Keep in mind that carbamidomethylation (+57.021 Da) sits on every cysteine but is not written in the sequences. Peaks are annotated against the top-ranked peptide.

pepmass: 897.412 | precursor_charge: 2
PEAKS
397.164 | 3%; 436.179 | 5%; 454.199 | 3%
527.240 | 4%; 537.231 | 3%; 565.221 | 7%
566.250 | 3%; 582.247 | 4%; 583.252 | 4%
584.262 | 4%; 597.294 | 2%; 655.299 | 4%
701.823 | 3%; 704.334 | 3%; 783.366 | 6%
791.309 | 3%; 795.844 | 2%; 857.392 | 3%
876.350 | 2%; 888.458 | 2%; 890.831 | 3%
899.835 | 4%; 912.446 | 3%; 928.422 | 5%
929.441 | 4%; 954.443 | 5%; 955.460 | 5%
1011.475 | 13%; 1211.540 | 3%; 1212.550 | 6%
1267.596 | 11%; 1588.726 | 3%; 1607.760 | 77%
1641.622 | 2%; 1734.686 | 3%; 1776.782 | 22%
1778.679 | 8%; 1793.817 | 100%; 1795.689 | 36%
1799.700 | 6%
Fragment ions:
y9	857.392
y10	954.443
y11	1011.475
y14	1267.596
y18	1607.760
b6	527.240
b7	584.262
b8	655.299
b9	783.366
b7-H2O	566.250
parent	1793.817
ID: GEPGSVGAQGPPGPSGEEGK [90%]
Modified residues: none
Theoretical neutral mass: 1792.8228 Da
Explained intensity: 59%
Cleavages seen: 7 of 19
Species: Mus musculus

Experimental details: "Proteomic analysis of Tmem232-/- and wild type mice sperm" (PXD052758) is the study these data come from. Species sampled: Mus musculus. The sample: material: sperm from caudal epididymis; time: 8 weeks old; multiplexed genotypes: Tmem232 knockout and wild type. Proteolytic enzyme: trypsin. Instrument | timsTOF Pro. Note that fragments of known charge are reported as if singly charged.